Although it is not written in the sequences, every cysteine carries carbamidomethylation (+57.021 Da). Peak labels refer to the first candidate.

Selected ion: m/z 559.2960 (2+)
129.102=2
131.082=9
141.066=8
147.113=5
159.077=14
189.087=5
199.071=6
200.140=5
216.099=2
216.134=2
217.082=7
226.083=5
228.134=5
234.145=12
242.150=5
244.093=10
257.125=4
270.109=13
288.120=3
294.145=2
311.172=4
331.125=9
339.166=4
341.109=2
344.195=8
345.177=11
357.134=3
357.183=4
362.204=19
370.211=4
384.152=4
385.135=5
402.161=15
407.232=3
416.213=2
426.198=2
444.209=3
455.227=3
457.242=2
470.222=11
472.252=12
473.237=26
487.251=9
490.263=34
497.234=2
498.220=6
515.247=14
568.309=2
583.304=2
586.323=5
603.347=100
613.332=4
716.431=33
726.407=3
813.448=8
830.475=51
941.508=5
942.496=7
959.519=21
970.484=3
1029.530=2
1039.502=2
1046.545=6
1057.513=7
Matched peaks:
147.113  y1
234.145  y2
362.204  y3
490.263  y4
603.347  y5
716.431  y6
830.475  y7
959.519  y8
1046.545  y9
159.077  b2
288.120  b3
402.161  b4
515.247  b5
129.102  y1-H2O
216.134  y2-H2O
344.195  y3-H2O
345.177  y3-NH3
472.252  y4-H2O
473.237  y4-NH3
586.323  y5-NH3
813.448  y7-NH3
407.232  y7-NH3 2+
941.508  y8-H2O
942.496  y8-NH3
1029.530  y9-NH3
141.066  b2-H2O
270.109  b3-H2O
384.152  b4-H2O
385.135  b4-NH3
497.234  b5-H2O
498.220  b5-NH3
131.082  a2
487.251  a5
189.087  int. SE-CO
199.071  int. SE-H2O
200.140  int. NI-CO
216.099  int. QS
217.082  int. SE
226.083  int. EN-H2O
228.134  int. NI
242.150  int. IQ
244.093  int. EN
257.125  int. QQ
331.125  int. SEN
370.211  int. IQQ
444.209  int. SENI
457.242  int. IQQS
Top candidate: ASENIIQQSK [near certain, 99%]
Molecular formula: C46H80N14O18; Share of listed intensity explained: 90%; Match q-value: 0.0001; Source protein: Polypeptide N-acetylgalactosaminyltransferase (LOC113507745, A0A7E5X012); Residues: 46-55; Protein's organism: Trichoplusia ni; Measured neutral mass: 1116.577 Da; Residues whose order the peaks leave open: none

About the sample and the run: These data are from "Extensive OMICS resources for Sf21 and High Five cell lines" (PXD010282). Organisms in this study: Spodoptera frugiperda and Trichoplusia ni. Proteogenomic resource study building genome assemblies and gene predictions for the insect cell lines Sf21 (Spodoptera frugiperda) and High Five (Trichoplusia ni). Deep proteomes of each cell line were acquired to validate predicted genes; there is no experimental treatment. Conditions of this sample: strain: High Five; material: cells; extract: tryptic peptides, high pH reversed-phase prefractionated; method: MaxQuant Andromeda peak list, HCD FTMS. Proteins were subjected to digestion with trypsin. Charge deconvolution was applied to those fragments whose charge was readable.